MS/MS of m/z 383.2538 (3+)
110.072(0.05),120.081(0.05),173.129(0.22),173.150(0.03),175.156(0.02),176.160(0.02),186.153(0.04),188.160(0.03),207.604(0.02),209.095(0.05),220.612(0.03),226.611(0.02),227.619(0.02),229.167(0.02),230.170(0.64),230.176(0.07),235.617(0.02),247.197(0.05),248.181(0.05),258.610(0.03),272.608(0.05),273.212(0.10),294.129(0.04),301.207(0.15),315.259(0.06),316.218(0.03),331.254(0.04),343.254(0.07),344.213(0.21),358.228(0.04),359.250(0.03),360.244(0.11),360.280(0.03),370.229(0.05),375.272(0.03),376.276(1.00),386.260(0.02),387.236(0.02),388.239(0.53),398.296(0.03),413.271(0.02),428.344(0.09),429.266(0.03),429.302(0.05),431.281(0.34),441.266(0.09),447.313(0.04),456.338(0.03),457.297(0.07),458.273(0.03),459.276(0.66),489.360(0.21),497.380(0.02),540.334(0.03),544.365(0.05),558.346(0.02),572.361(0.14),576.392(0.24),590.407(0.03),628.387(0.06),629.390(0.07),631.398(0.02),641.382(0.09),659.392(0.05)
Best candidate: (+229.16)-ASAISIK(+229.16)
Confidence: very high, 99%
Could also be: none
Precursor error: +1.5 ppm; Share of listed intensity explained: 68%; Backbone bonds with an ion: 6 of 6; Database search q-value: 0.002; Protein: PEST proteolytic signal-containing nuclear protein (PCNP, Q8WW12)
Annotated peaks: y(1) at 376.276, y(2) at 489.360, y(3) at 576.392, b(1) at 301.207, b(2) at 388.239, b(3) at 459.276, b(4) at 572.361, b(5) at 659.392, y(1)-NH3 at 359.250, b(2)-H2O at 370.229, b(3)-H2O at 441.266, b(5)-H2O at 641.382, a(1) at 273.212, a(2) at 360.244, a(3) at 431.281, a(4) at 544.365, a(5) at 631.398, whole tag at 230.170

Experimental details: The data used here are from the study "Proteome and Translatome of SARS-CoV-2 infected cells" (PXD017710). Sample: Homo sapiens. Sample conditions: run type: fraction series; material: cells; fraction: 6. The protease used was trypsin. Peptides were fragmented with HCD and the spectra were recorded on Q Exactive HF.